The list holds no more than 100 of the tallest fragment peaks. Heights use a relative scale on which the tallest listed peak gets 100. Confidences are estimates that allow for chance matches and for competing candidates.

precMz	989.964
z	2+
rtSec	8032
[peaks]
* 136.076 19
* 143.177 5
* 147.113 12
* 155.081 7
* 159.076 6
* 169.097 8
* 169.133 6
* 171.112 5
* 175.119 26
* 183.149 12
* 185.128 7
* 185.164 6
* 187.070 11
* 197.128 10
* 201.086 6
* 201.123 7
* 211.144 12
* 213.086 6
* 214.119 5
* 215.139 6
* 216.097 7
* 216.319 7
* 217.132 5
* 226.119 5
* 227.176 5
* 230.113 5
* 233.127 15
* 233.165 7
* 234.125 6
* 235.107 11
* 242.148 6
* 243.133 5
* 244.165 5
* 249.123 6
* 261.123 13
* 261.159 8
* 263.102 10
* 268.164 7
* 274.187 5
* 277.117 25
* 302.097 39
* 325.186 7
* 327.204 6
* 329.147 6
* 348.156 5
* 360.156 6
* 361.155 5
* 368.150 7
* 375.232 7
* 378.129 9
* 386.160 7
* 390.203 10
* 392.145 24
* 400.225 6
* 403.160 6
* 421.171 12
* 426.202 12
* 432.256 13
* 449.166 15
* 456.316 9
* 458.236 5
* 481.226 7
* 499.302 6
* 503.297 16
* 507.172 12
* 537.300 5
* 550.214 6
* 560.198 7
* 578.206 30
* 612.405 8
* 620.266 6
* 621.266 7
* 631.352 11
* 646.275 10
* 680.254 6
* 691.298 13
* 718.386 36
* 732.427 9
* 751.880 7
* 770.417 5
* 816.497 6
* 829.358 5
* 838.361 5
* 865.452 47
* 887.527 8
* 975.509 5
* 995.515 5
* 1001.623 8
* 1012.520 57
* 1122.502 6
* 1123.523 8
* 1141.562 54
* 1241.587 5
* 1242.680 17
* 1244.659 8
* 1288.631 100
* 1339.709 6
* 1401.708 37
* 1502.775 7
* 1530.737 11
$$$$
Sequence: none found
Observed mass: 1977.913 Da

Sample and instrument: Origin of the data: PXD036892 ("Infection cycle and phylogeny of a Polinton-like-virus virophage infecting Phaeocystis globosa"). Sample details: method: Q Exactive HF. Protein digestion was performed with trypsin. MS/MS fragmentation: HCD.